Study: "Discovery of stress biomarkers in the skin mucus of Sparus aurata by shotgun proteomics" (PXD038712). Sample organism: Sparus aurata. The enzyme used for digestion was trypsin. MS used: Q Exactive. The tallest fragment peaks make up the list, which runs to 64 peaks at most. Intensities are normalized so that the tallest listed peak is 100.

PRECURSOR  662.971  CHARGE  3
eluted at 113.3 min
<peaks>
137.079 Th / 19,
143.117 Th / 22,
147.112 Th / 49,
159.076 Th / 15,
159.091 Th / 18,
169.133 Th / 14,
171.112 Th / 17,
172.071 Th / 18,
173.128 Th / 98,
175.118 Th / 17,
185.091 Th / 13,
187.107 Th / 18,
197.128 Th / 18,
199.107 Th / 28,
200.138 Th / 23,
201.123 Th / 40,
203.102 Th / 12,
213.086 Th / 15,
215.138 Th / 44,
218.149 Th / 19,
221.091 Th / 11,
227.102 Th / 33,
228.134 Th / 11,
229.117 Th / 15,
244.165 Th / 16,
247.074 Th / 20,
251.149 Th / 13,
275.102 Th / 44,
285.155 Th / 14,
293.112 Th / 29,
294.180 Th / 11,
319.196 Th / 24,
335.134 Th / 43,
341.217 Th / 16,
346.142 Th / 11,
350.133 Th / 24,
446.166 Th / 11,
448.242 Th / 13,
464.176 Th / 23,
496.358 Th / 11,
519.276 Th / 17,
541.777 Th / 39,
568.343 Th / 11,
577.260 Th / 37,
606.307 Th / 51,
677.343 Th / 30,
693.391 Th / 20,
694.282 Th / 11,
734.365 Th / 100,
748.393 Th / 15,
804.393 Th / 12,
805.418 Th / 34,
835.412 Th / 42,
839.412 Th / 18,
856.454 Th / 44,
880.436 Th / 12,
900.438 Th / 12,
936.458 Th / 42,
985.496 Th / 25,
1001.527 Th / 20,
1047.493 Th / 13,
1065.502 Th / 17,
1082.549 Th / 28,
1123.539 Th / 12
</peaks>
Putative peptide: (ac)-SYGNIMDVETTGASAETAK 99%
Modified residues: acetylation on the N-terminus
Monoisotopic mass: 1985.8888 Da
Protein match: Lysozyme g (lys, B2RFG5)
Location: 2-20
Protein's organism: Sparus aurata
Measured neutral mass: 1985.891 Da
Order not fixed by the main ion series: S1-Y2, M6-V8
Interpreted peaks:
<peaks>
137.079 Th / 19 = ?,
143.117 Th / 22 = ?,
147.112 Th / 49 = y1,
159.076 Th / 15 = ?,
159.091 Th / 18 = ?,
169.133 Th / 14 = ?,
171.112 Th / 17 = ?,
172.071 Th / 18 = ?,
173.128 Th / 98 = ?,
175.118 Th / 17 = ?,
185.091 Th / 13 = ?,
187.107 Th / 18 = ?,
197.128 Th / 18 = ?,
199.107 Th / 28 = ?,
200.138 Th / 23 = y2-18,
201.123 Th / 40 = y2-17,
203.102 Th / 12 = ?,
213.086 Th / 15 = ?,
215.138 Th / 44 = ?,
218.149 Th / 19 = y2,
221.091 Th / 11 = ?,
227.102 Th / 33 = ?,
228.134 Th / 11 = ?,
229.117 Th / 15 = ?,
244.165 Th / 16 = ?,
247.074 Th / 20 = ?,
251.149 Th / 13 = ?,
275.102 Th / 44 = b2-18,
285.155 Th / 14 = int. GNI,
293.112 Th / 29 = b2,
294.180 Th / 11 = ?,
319.196 Th / 24 = y3,
335.134 Th / 43 = int. YGN,
341.217 Th / 16 = ?,
346.142 Th / 11 = int. MDV,
350.133 Th / 24 = b3,
446.166 Th / 11 = b4-18,
448.242 Th / 13 = y4,
464.176 Th / 23 = b4,
496.358 Th / 11 = ?,
519.276 Th / 17 = y5,
541.777 Th / 39 = ?,
568.343 Th / 11 = ?,
577.260 Th / 37 = b5,
606.307 Th / 51 = y6,
677.343 Th / 30 = y7,
693.391 Th / 20 = ?,
694.282 Th / 11 = ?,
734.365 Th / 100 = y8,
748.393 Th / 15 = ?,
804.393 Th / 12 = ?,
805.418 Th / 34 = ?,
835.412 Th / 42 = y9,
839.412 Th / 18 = ?,
856.454 Th / 44 = ?,
880.436 Th / 12 = ?,
900.438 Th / 12 = ?,
936.458 Th / 42 = y10,
985.496 Th / 25 = ?,
1001.527 Th / 20 = ?,
1047.493 Th / 13 = y11-18,
1065.502 Th / 17 = y11,
1082.549 Th / 28 = ?,
1123.539 Th / 12 = ?
</peaks>
Probably co-isolated: ELPEYYELIR (2+), giving 175.12 y1, 693.39 y5, 856.45 y6, 985.50 y7, 1082.55 y8